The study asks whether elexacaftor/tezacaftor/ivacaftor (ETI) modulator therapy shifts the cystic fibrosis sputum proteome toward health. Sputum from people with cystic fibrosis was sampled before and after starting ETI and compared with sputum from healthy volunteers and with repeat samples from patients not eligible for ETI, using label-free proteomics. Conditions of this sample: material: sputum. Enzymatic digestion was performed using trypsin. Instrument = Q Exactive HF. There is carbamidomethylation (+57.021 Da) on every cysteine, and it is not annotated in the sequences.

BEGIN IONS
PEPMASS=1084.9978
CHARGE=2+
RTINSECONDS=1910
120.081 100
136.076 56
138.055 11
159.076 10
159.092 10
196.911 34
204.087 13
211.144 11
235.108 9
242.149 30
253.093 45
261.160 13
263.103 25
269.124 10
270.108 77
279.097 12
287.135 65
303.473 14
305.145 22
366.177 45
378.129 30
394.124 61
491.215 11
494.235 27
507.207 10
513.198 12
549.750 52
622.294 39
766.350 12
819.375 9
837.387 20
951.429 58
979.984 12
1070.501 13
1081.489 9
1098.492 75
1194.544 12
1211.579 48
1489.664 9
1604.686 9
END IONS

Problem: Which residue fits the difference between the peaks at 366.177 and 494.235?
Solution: The separation is 128.058, consistent with glutamine (Q) at residue mass 128.059.

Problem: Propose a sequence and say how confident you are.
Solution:
1. DHLQQGSANFIYDDFLQGT	99%

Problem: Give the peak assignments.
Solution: y(3) +QGT 305.145 | b(2) +DH 253.093 | b(3) +L 366.177 | b(4) +Q 494.235 | b(5) +Q 622.294 | b(7) +GS 766.350 | b(8) +A 837.387 | b(9) +N 951.429 | b(10) +F 1098.492 | b(10)^2+ 549.750 | b(11) +I 1211.579 | b(13) +YD 1489.664 | b(14) +D 1604.686 | y(2)-18 159.076 | y(3)-18 287.135 | b(8)-18 819.375 | b(11)-17 1194.544 | a(10) 1070.501 | internal DF-28 235.108 | internal LQ 242.149 | internal FI 261.160 | internal DF 263.103 | internal YD 279.097 | internal DDF 378.129 | internal YDD 394.124 | internal DDFL 491.215 | internal IYDD 507.207 | imm. F 120.081 | imm. Y 136.076

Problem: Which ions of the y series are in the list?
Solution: y3.

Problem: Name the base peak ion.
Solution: The ion imm. F accounts for m/z 120.081: the immonium ion of phenylalanine.

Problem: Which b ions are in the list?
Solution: b2, b3, b4, b5, b7, b8, b9, b10, b11, b13 and b14.